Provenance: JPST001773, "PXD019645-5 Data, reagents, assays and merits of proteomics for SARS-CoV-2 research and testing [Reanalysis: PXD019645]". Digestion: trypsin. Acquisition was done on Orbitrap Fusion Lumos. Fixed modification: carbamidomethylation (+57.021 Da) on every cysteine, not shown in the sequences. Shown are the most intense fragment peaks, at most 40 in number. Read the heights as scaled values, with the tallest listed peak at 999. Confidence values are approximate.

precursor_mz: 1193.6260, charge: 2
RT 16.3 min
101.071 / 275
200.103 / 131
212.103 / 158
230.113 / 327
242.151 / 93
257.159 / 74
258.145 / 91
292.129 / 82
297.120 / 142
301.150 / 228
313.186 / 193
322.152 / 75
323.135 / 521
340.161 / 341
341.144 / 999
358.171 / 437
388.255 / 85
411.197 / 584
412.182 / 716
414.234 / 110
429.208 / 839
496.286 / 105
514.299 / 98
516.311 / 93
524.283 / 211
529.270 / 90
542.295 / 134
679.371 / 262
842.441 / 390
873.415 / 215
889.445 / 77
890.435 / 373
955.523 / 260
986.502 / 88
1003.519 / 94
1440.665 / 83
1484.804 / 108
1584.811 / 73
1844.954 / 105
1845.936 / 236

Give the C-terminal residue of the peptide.
The residue is lysine (K).

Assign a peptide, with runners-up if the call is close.
QTQAIPYTGPFNLLYYQLQK
ID confidence: confident, 99%

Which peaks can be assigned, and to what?
y3 388.255; y4 516.311; y5 679.371; y6 842.441; y7 955.523; y15 1844.954; b2 230.113; b3 358.171; b4 429.208; b5 542.295; y2-H2O 257.159; y2-NH3 258.145; b2-H2O 212.103; b3-H2O 340.161; b3-NH3 341.144; b4-H2O 411.197; b4-NH3 412.182; b5-H2O 524.283; a1 101.071; a5 514.299; internal QA 200.103; internal QL 242.151; internal YQ 292.129; internal TQA 301.150; internal QAI 313.186; internal TQAI 414.234